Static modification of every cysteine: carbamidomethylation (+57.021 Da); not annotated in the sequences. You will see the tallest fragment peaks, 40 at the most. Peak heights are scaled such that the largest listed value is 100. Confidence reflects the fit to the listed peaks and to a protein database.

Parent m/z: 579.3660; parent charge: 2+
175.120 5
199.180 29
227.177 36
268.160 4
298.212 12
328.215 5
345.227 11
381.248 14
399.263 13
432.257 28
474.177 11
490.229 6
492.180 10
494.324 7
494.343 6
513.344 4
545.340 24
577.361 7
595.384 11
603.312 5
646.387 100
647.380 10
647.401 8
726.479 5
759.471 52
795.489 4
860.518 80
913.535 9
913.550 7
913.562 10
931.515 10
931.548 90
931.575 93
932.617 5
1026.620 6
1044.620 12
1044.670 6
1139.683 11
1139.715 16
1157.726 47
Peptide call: LLATITLSGLR (prob. 99%)
Molecular formula: C52H96N14O15 | Calculated mass: 1156.7180 Da | Error: -0.4 ppm | Intensity explained: 71% | Cleavages seen: 9 of 10 | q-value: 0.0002 | Protein: Heat shock protein kDa (D915_009023, A0A2H1BWW3) | Protein positions: 458-468 | Taxon: Fasciola hepatica | Residues whose order the peaks leave open: G9-L10
Fragment ions: [(175.120, "y1"), (199.180, "a2"), (227.177, "b2"), (298.212, "b3"), (345.227, "y3"), (381.248, "b4-H2O"), (399.263, "b4"), (432.257, "y4"), (494.343, "b5-H2O"), (545.340, "y5"), (595.384, "b6-H2O"), (646.387, "y6"), (726.479, "b7"), (759.471, "y7"), (795.489, "b8-H2O"), (860.518, "y8"), (913.550, "y9-H2O"), (931.548, "y9"), (1026.620, "y10-H2O"), (1044.620, "y10"), (1157.726, "parent")]

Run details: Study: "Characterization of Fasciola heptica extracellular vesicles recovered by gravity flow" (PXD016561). Organism(s): Fasciola hepatica. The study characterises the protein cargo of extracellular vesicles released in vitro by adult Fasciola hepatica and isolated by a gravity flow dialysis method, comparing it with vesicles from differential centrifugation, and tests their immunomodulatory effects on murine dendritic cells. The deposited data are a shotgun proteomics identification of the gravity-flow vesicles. Digest: trypsin.